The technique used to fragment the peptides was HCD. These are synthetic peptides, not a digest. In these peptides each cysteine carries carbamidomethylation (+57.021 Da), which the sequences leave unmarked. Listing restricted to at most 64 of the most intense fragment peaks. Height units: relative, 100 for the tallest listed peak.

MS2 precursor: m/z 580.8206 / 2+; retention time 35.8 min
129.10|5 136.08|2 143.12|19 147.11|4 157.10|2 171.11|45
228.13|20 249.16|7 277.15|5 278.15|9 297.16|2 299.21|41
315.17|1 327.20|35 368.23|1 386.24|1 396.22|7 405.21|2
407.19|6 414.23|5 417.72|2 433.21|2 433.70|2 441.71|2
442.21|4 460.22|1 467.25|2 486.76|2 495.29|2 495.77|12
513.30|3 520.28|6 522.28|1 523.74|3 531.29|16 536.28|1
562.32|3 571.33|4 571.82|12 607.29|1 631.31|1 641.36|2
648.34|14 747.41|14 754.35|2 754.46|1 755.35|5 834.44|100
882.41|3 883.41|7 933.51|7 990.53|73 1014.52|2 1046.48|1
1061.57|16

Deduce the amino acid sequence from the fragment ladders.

The neutral mass calculated from the precursor m/z 580.8206 and charge 2+ is 1159.627 Da.

We read the y series from the C-terminus, starting from water plus a proton (19.018):
y1 147.11: +128.09 = K
y2 278.15: +131.04 = M
y3 407.19: +129.04 = E
y4 520.28: +113.09 = L/I
y5 648.34: +128.06 = Q
y6 747.41: +99.07 = V
y7 834.44: +87.03 = S
y8 933.51: +99.07 = V
y9 990.53: +57.02 = G
y10 1061.57: +71.04 = A
Going from the last y ion to the whole peptide (MH+): 99.06 = V

b series from the N-terminal end, starting value H+ (1.007):
b2 171.11: +170.10 = a gap (could be A + V, or G + L/I, in either order)
b3 228.13: +57.02 = G
b4 327.20: +99.07 = V
b5 414.23: +87.03 = S
b6 513.30: +99.07 = V
b7 641.36: +128.06 = Q
b(n) 1014.52: +373.16 = a gap, left open
What is left from the last b ion to MH+ less water: 128.10 = K

Sequence matched: VAGVSVQLEMK (theoretical mass 1159.627 Da). The masses do not tell L from I, so that choice is not read from the ladders.

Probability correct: 0.99
Peaks accounted for:
  147.11 y1
  278.15 y2
  407.19 y3
  520.28 y4
  648.34 y5
  747.41 y6
  834.44 y7
  417.72 y7 2+
  933.51 y8
  467.25 y8 2+
  990.53 y9
  495.77 y9 2+
  1061.57 y10
  531.29 y10 2+
  171.11 b2
  228.13 b3
  327.20 b4
  414.23 b5
  513.30 b6
  641.36 b7
  1014.52 b10
  129.10 y1-H2O
  631.31 y5-NH3
  486.76 y9-H2O 2+
  522.28 y10-H2O 2+
  396.22 b5-H2O
  495.29 b6-H2O
  143.12 a2
  299.21 a4
  386.24 a5
  571.82 prec-H2O 2+
  157.10 int. GV
  297.16 int. SVQ-H2O
  315.17 int. SVQ